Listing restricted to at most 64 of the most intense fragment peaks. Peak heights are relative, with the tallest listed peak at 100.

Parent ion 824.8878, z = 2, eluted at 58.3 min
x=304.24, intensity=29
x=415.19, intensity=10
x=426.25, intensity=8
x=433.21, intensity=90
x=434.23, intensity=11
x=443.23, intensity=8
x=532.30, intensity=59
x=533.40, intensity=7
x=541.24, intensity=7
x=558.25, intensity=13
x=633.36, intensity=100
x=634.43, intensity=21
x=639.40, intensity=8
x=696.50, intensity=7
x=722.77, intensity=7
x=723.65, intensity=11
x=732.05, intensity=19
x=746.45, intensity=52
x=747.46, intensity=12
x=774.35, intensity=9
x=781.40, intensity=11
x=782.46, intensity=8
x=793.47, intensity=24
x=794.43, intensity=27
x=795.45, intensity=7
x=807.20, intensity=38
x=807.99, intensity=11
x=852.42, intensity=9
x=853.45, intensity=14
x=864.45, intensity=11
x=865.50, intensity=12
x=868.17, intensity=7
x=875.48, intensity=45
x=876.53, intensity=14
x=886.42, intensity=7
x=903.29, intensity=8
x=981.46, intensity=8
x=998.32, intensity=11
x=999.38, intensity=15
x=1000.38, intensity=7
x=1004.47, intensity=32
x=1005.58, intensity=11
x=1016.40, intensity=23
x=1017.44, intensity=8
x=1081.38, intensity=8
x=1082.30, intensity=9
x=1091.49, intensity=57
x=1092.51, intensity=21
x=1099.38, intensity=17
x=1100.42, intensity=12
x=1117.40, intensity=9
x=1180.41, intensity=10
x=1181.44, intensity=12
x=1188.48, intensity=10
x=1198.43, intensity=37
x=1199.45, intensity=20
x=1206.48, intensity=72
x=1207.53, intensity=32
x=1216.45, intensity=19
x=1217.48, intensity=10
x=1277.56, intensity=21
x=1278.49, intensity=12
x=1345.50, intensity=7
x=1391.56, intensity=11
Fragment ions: 304.24 is y2, 415.19 is a5 or y3-H2O, 426.25 is b5-NH3, 433.21 is y3, 434.23 is y3 iso1, 443.23 is b5, 532.30 is y4, 533.40 is y4 iso1, 541.24 is b6-NH3, 558.25 is b6, 633.36 is y5, 634.43 is y5 iso1, 639.40 is y11++, 696.50 is y12++, 722.77 is y13-H2O++, 732.05 is y13++, 746.45 is y6, 747.46 is y6 iso1, 774.35 is b8, 875.48 is y7, 876.53 is y7 iso1, 886.42 is b9-NH3, 903.29 is b9, 999.38 is b10-NH3, 1000.38 is b10-NH3 iso1, 1004.47 is y8, 1005.58 is y8 iso1, 1016.40 is b10, 1017.44 is b10 iso1, 1091.49 is y9, 1092.51 is y9 iso1, 1117.40 is b11, 1206.48 is y10, 1207.53 is y10 iso1, 1216.45 is b12, 1217.48 is b12 iso1, 1277.56 is y11, 1278.49 is y11 iso1, 1345.50 is b13, 1391.56 is y12
Call: VSANADSEELTVEER
Confidence: very strong
Monoisotopic mass: 1647.7588 Da; Precursor mass error: +1.4 ppm; Backbone bonds with an ion: 12 of 14; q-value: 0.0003; Precursor neutral mass: 1647.761 Da

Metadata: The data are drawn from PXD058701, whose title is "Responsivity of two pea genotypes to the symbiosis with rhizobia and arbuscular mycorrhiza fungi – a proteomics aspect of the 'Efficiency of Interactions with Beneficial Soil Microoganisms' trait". Sampled organism(s): Lathyrus oleraceus. Sample details: strain: k-3358 (low responsive); material: root; treatment: non-inoculated control; time: 4 weeks growth; medium: non-sterile soil. Protein digestion was performed with trypsin. The fragmentation method was CID, and the measurements were made on LTQ Orbitrap. Expect fragment mass errors of up to 0.5 m/z.